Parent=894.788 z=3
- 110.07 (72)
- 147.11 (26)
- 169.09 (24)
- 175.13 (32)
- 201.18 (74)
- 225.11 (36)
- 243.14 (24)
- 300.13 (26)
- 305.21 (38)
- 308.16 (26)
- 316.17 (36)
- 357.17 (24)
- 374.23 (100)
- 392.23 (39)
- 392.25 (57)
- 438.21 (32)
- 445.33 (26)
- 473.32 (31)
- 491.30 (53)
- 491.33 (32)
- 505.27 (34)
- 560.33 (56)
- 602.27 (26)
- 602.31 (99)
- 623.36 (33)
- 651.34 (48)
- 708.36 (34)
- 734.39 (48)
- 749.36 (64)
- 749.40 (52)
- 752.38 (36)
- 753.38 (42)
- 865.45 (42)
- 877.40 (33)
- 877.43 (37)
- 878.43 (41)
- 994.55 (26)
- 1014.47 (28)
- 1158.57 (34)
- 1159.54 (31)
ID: (+304.21)-SVC(+57.02)TLQITDTTGSHQFPAMQR [probable]
Backbone bonds with an ion: 5 of 20 | From protein: DIRAS family GTPase 1 (Diras1, D4A304) | Residues: 53-73 | Organism: Rattus norvegicus | Neutral mass: 2681.342 Da
Identified fragments: 110.07 is immonium H | 305.21 is intact tag | 602.31 is y5 | 623.36 is a3 | 651.34 is b3 | 734.39 is b4-H2O | 752.38 is b4 | 877.43 is y7 | 1158.57 is y10

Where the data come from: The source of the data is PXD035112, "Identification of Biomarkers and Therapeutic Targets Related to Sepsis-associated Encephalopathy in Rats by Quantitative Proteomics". The material is from Rattus norvegicus. The study looks for brain proteins altered in sepsis-associated encephalopathy in a rat model. Rats got cecal ligation and puncture (CLP) or sham surgery, whole brains were taken 24 h later, and pooled brain lysates from both groups were compared by isobaric-labelled quantitative proteomics. Sample details: strain: Sprague-Dawley; material: whole brain tissue; time: 24 h after surgery; mixed groups: cecal ligation and puncture sepsis and sham surgery. The digesting enzyme was trypsin. Tandem mass spectra were obtained on TripleTOF 5600.